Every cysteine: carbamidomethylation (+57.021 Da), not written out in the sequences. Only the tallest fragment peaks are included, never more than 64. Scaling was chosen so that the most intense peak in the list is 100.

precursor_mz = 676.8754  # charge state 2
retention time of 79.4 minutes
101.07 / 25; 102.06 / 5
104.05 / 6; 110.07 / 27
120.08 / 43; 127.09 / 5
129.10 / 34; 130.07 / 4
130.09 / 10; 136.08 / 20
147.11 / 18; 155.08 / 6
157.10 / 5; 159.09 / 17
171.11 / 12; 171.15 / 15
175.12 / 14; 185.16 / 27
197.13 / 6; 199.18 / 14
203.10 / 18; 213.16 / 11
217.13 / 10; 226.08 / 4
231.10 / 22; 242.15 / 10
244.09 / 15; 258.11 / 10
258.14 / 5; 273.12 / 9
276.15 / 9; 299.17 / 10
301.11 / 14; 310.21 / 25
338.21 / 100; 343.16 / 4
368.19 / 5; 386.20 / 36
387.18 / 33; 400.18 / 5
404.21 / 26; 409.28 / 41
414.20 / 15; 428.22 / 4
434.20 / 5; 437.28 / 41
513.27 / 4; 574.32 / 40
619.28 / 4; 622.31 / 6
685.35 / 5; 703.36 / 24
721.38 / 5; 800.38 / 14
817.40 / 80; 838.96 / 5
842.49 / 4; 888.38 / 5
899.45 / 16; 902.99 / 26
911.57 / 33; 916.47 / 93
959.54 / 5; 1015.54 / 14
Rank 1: (pyro)-QLLVVNEGIQEK
Match probability: 99%
Chemical formula: C60H101N15O20 | Monoisotopic mass: 1351.7347 Da | Precursor mass error: +1.1 ppm | Intensity explained: 70% | Backbone bonds with an ion: 8 of 11 | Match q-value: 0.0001 | Species: Dreissena polymorpha | Neutral mass: 1351.736 Da | Order taken from the database: Q1-L3, G8-I9
Fragment annotation: b(3) at 338.21 | y(8) at 916.47 | y(7) at 817.40 | b(4) at 437.28 | a(4) at 409.28 | y(5) at 574.32 | y(3)-H2O at 386.20 | y(1)-H2O at 129.10 | y(3)-NH3 at 387.18 | internal LV-CO at 185.16 | y(3) at 404.21 | imm. Q at 101.07 | a(3) at 310.21 | y(6) at 703.36 | y(1) at 147.11 | y(8)-NH3 at 899.45 | internal NEGI at 414.20 | internal NE at 244.09 | internal NEG at 301.11 | y(9) at 1015.54 | y(7)-NH3 at 800.38 | internal GI at 171.11 | internal LV at 213.16 | internal QE at 258.11 | y(1)-NH3 at 130.09 | internal GIQ at 299.17 | internal IQ at 242.15 | y(2) at 276.15 | a(2) at 197.13 | internal VNEG at 400.18 | y(2)-H2O at 258.14 | y(6)-H2O at 685.35 | imm. E at 102.06 | internal VNE at 343.16 | internal NE-H2O at 226.08

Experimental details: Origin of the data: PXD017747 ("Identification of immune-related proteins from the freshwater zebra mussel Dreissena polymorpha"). Sample origin: Dreissena polymorpha. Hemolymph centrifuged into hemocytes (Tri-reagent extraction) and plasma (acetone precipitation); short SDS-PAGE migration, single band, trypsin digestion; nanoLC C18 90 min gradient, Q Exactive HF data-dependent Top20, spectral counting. The sample was digested using trypsin. Recorded on Q Exactive HF.